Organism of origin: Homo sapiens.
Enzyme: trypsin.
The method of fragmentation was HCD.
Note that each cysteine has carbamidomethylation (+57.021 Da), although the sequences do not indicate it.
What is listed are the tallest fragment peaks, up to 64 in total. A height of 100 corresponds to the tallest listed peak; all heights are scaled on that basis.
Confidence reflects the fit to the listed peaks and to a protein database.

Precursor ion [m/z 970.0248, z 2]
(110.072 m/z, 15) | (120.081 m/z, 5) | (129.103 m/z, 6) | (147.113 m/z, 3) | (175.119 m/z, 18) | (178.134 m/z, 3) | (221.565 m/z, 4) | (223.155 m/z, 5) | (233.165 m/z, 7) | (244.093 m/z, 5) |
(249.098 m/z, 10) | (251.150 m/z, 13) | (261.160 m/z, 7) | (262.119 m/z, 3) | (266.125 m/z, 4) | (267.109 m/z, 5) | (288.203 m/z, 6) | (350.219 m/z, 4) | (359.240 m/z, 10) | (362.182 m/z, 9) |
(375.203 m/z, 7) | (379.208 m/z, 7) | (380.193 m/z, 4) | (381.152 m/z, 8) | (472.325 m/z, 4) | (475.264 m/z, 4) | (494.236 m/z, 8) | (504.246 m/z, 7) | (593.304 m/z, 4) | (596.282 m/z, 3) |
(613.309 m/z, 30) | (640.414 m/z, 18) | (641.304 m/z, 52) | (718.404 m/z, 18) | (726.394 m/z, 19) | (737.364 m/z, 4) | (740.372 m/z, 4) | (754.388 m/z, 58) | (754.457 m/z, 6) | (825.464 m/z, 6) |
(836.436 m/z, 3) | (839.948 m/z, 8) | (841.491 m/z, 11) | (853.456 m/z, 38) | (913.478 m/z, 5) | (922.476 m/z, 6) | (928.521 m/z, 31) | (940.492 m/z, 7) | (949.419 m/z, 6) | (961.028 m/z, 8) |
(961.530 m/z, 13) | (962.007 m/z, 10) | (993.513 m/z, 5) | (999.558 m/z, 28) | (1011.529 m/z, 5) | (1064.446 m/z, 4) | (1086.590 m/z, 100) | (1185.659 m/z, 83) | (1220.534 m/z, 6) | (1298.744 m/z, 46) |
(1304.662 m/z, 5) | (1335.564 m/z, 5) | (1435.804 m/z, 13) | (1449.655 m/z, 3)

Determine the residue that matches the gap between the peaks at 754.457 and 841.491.
The peaks are 87.034 apart, matching serine (S) with residue mass 87.032.

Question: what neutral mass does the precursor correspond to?
Computed: 1938.035 Da. Method: (m/z − 1.00728) × 2.

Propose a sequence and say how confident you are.
1) LFNEHLVSASSNPALALR 99%

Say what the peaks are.
110.072 [imm(H)] | 120.081 [imm(F)] | 175.119 [y1] | 223.155 [internal HL-CO] | 233.165 [a2] | 244.093 [internal NE] | 249.098 [internal EH-H2O] | 251.150 [internal HL] | 261.160 [b2] | 262.119 [internal FN] | 267.109 [internal EH] | 288.203 [y2] | 350.219 [internal HLV] | 359.240 [y3] | 362.182 [internal EHL-H2O] | 375.203 [b3] | 380.193 [internal EHL] | 381.152 [internal NEH] | 472.325 [y4] | 494.236 [internal NEHL] | 504.246 [b4] | 593.304 [b11²⁺] | 613.309 [a5] | 640.414 [y6] | 641.304 [b5] | 718.404 [y14²⁺] | 726.394 [a6] | 737.364 [b6-NH3] | 754.388 [b6] | 754.457 [y7] | 825.464 [a7] | 836.436 [b7-NH3] | 839.948 [y16²⁺] | 841.491 [y8] | 853.456 [b7] | 913.478 [y17²⁺] | 922.476 [b8-H2O] | 928.521 [y9] | 940.492 [b8] | 993.513 [b9-H2O] | 999.558 [y10] | 1011.529 [b9] | 1086.590 [y11] | 1185.659 [y12] | 1298.744 [y13] | 1435.804 [y14]

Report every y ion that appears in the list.
y1, y2, y3, y4, y6, y7, y8, y9, y10, y11, y12, y13, y14, y16 and y17.

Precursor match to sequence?
m/z calculated: 970.0234. Resulting error: +1.4 ppm.

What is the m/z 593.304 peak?
m/z 593.304 represents b11²⁺, namely the first 11 residues (LFNEHLVSASS), charge 2+.

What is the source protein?
KICSTOR complex protein SZT2 (SZT2, Q5T011), residues 369 to 386.